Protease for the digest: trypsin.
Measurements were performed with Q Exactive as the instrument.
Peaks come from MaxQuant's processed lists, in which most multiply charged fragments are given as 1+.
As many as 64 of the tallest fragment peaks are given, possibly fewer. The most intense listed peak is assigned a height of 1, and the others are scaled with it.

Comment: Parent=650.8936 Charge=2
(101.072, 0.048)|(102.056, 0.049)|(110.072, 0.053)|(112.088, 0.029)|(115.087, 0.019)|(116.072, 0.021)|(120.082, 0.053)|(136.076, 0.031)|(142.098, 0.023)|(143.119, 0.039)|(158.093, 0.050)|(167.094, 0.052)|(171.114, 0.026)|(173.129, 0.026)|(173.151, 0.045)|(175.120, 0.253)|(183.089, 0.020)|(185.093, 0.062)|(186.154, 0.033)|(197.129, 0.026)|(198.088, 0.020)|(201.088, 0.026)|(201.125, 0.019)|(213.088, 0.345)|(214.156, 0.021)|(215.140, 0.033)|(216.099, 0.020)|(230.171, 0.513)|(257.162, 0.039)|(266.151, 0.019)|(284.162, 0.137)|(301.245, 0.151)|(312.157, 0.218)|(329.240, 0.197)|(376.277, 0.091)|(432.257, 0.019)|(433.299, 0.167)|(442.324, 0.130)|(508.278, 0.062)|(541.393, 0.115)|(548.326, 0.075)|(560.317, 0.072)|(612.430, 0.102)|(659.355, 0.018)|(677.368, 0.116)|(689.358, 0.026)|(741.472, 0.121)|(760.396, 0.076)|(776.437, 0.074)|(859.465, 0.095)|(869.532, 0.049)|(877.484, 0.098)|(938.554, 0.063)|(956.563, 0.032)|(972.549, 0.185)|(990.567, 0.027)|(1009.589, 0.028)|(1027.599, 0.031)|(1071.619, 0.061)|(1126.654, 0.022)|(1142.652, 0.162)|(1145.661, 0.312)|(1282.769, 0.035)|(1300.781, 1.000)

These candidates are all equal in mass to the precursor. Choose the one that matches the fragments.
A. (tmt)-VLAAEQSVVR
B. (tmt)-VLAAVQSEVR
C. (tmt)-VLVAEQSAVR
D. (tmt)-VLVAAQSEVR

Choose C, (tmt)-VLVAEQSAVR. Ion types: b and y; matched: 7 for A, 7 for B, 15 for C and 11 for D.

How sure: 0.99
Fragment assignments: {"101.072": "immonium Q", "102.056": "immonium E", "112.088": "immonium R-17", "158.093": "y1-17", "175.120": "y1", "230.171": "tag ion", "257.162": "y2-17", "301.245": "a1", "329.240": "b1", "432.257": "y4", "442.324": "b2", "541.393": "b3", "560.317": "y5", "612.430": "b4", "689.358": "y6", "741.472": "b5", "760.396": "y7", "859.465": "y8", "869.532": "b6", "938.554": "b7-18", "956.563": "b7", "972.549": "y9", "1009.589": "b8-18", "1027.599": "b8", "1300.781": "prec"}